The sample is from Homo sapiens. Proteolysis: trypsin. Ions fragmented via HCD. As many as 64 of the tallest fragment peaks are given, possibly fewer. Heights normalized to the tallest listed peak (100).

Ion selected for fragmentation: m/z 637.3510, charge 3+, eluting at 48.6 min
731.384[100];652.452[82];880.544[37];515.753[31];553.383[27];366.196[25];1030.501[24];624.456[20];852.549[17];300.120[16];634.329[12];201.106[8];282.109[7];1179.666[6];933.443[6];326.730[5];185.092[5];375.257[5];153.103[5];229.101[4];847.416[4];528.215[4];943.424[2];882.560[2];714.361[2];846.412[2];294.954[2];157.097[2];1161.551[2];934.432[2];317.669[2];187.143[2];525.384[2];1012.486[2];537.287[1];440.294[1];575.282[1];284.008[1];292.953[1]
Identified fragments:
* 634.329 = y5
* 317.669 = y5²⁺
* 731.384 = y6
* 366.196 = y6²⁺
* 846.412 = y7
* 933.443 = y8
* 1030.501 = y9
* 515.753 = y9²⁺
* 440.294 = b4
* 553.383 = b5
* 652.452 = b6
* 326.730 = b6²⁺
* 375.257 = b7²⁺
* 880.544 = b8
* 1179.666 = b11
* 714.361 = y6-NH3
* 1012.486 = y9-H2O
* 525.384 = a5
* 624.456 = a6
* 852.549 = a8
* 157.097 = PS-CO internal
* 185.092 = PS internal
* 201.106 = PM-CO internal
* 229.101 = PM internal
* 282.109 = PSD-H2O internal
* 300.120 = PSD internal
* 528.215 = PMPSD internal
Proposed sequence: RLVALVPMPSDPPFNTR (firm)
Formula: C86H140N24O23S
Precursor error: +3.5 ppm
Share of listed intensity explained: 95%
Source protein: Grainyhead-like protein 2 homolog (GRHL2, Q6ISB3)
Precursor neutral mass: 1909.031 Da